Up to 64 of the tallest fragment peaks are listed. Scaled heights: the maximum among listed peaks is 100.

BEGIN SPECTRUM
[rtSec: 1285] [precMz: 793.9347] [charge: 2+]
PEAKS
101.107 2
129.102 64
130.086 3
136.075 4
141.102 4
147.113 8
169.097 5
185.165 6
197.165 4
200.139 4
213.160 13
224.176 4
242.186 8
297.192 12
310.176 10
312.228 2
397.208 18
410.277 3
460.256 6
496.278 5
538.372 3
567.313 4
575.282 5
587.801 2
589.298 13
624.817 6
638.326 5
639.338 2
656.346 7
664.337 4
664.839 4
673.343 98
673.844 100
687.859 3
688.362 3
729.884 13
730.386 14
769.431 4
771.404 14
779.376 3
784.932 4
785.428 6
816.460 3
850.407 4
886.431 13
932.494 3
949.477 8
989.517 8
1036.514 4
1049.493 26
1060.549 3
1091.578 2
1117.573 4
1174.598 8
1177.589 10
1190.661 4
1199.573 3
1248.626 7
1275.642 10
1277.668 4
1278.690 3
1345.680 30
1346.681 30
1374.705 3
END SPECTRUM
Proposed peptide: KLPAKYDGFAVSYK 99%
Mods: none; Chemical formula: C76H115N17O20; Error: +2.8 ppm; Matched intensity: 83%; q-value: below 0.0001; Protein match: Tetratricopeptide repeat protein (Amuc_0543, B2UP11); Taxon: Akkermansia muciniphila
Ion assignments: 147.113 y1, 310.176 y2, 397.208 y3, 496.278 y4, 567.313 y5, 771.404 y7, 886.431 y8, 1049.493 y9, 1177.589 y10, 589.298 y10^2+, 1248.626 y11, 624.817 y11^2+, 1345.680 y12, 673.343 y12^2+, 729.884 y13^2+, 242.186 b2, 410.277 b4, 538.372 b5, 816.460 b7, 1091.578 b10, 1190.661 b11, 129.102 y1-H2O, 130.086 y1-NH3, 664.337 y12-H2O^2+, 224.176 b2-H2O, 101.107 a1, 784.932 precursor-H2O^2+, 141.102 internal-PA-CO, 169.097 internal-PA, 200.139 internal-AK, 297.192 internal-PAK, 460.256 internal-PAKY, 575.282 internal-PAKYD, 136.075 immonium Y, 664.839 y12-H2O^2+ isotope, 673.844 y12^2+ isotope, 730.386 y13^2+ isotope, 785.428 precursor-H2O^2+ isotope, 1346.681 y12 isotope
Likely also present: VLVTGGAGYIGSHTVR (2+), giving 213.160 b2, 312.228 b3, 656.346 y6, 769.431 y7, 932.494 y8, 989.517 y9, 1060.549 y10, 1117.573 y11, 1174.598 y12, 1275.642 y13, 1374.705 y14

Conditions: Material from Akkermansia muciniphila ATCC BAA-835 was analysed. The peptides come from proteins digested with trypsin. These are HCD spectra acquired on Orbitrap Exploris 480.